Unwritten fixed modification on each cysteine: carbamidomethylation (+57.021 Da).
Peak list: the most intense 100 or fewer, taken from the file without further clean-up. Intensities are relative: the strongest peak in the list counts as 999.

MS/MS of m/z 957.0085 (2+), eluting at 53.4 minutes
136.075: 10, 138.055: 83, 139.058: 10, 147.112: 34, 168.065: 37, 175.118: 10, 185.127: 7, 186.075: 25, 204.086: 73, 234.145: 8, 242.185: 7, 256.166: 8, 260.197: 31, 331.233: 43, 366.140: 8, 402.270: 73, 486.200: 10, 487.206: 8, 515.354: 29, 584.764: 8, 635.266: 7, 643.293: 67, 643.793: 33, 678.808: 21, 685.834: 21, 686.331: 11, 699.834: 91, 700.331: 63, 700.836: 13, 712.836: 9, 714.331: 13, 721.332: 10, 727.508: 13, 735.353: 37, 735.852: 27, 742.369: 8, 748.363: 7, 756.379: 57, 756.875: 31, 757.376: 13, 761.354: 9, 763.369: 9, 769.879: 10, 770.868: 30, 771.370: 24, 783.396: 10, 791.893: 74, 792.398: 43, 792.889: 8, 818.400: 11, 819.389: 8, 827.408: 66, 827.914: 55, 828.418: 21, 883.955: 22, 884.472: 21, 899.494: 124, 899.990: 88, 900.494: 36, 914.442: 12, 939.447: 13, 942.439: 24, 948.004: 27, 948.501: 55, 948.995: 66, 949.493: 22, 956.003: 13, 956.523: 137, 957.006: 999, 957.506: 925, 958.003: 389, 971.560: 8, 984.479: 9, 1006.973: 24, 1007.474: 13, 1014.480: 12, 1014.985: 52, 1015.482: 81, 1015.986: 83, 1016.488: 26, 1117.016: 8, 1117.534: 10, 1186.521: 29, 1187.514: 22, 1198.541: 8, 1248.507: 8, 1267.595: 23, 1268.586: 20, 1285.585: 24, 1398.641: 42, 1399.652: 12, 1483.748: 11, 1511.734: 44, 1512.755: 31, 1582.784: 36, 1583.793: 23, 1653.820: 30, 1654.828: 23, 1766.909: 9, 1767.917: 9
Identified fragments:
y(1) +K 147.112
y(2) +L 260.197
y(3) +A 331.233
y(4) +A 402.270
y(5) +I 515.354
y(7) +VI 727.508
y(17)++ 899.494
b(7) 756.379
b(8) +A 827.408
b(9) +D 942.439
b(11) +ED 1186.521
b(12) +V 1285.585
b(12)++ 643.293
b(13) +I 1398.641
b(13)++ 699.834
b(14) +I 1511.734
b(15) +A 1582.784
b(15)++ 791.893
b(16) +A 1653.820
b(17) +L 1766.909
b(17)++ 883.955
y(2)-H2O 242.185
b(16)-H2O++ 818.400
a(9) 914.442
a(14) 1483.748
precursor-H2O++ 948.004
precursor-NH3++ 948.501
precursor++ 957.006
IA internal 185.127
IAA internal 256.166
b(12)++ isotope 643.793
b(13)++ isotope 700.331
b(13)++ 2nd isotope 700.836
b(7) isotope 757.376
b(15)++ isotope 792.398
b(8) isotope 828.418
y(17)++ isotope 899.990
y(17)++ 2nd isotope 900.494
precursor-NH3++ isotope 948.995
precursor-NH3++ 2nd isotope 949.493
precursor++ isotope 957.506
precursor++ 2nd isotope 958.003
b(13) isotope 1399.652
b(15) isotope 1583.793
b(16) isotope 1654.828
b(17) isotope 1767.917
Potential peptides:
  DGKANNRADEDVIIAALK, probability 0.98
Modified residues: none
Chemical formula: C80H137N25O29
Backbone bonds with an ion: 11 of 17
Source protein: Apolipophorins (100120378, A0A7M7G5E8)
Species: Nasonia vitripennis
Measured neutral mass: 1912.002 Da

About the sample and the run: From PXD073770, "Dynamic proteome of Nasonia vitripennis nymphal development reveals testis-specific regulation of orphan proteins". In terms of species, the sample is from Nasonia vitripennis. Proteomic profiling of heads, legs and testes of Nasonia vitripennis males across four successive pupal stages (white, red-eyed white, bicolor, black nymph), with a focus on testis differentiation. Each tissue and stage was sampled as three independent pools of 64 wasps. Digested with trypsin. Instrument of acquisition: Q Exactive HF.